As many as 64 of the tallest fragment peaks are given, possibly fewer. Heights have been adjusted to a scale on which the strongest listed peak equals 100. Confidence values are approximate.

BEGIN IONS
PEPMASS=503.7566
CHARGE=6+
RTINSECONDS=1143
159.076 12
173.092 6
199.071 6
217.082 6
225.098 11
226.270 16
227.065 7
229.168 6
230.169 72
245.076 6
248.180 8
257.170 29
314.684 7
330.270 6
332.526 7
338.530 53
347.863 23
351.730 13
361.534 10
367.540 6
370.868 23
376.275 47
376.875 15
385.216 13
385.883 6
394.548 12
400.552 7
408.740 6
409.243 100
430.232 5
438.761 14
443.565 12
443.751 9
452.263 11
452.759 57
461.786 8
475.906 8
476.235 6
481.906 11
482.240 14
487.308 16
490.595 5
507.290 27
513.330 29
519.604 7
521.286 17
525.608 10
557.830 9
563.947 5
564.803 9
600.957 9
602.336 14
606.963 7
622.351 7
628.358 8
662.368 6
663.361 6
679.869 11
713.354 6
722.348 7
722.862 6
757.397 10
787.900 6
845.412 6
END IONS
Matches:
* [TMT6plex]-K[TMT6plex]DDSHSAEDSEDEK[TMT6plex]EDHK[TMT6plex]	99%
Modified residues: a TMT 6/10/11-plex tag on the N-terminus, a TMT 6/10/11-plex tag on K1, a TMT 6/10/11-plex tag on K14 and a TMT 6/10/11-plex tag on K18
Formula: C114[13C]16H205N29[15N]4O48
Monoisotopic mass: 3016.5033 Da
Mass error: -2.4 ppm
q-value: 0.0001
Source protein: Nuclear ubiquitous casein and cyclin-dependent kinase substrate 1 (NUCKS1, Q9H1E3)
Protein positions: 70-87
Organism: Homo sapiens
Residues whose order the peaks leave open: K1-D2, S10-E11
Marked peaks: internal-SA 159.076; internal-SE-H2O 199.071; internal-SE 217.082; internal-SH 225.098; internal-ED-H2O 227.065; intact tag 230.169; internal-ED 245.076; y2++ 257.170; y3++ 314.684; b5+++ 347.863; b2++ 351.730; y1 376.275; b6+++ 376.875; b7+++ 400.552; b3++ 409.243; b8+++ 443.565; b4-H2O++ 443.751; b4++ 452.759; b9+++ 481.906; b9+++ isotope 482.240; internal-EK[TMT6plex] 487.308; y2 513.330; b5++ 521.286; y9+++ 525.608; y5++ 557.830; y10+++ 563.947; b6++ 564.803; internal-DEK[TMT6plex] 602.336; y11+++ 606.963; y6++ 622.351; y3 628.358; y7++ 679.869; b9-H2O++ 713.354; b9++ 722.348; y4 757.397; y9++ 787.900; y10++ 845.412

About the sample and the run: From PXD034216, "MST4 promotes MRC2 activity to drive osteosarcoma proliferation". The biological source of the sample is Homo sapiens. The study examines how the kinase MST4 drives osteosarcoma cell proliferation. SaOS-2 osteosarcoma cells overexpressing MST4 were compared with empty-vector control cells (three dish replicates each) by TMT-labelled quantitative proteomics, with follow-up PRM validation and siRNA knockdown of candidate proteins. Sample conditions: strain: SaOS-2; material: osteosarcoma cells; tmt mix: MST4 overexpression and empty vector control, three replicates each. Digestion enzyme: trypsin. Spectra from Orbitrap Fusion, fragmentation method HCD.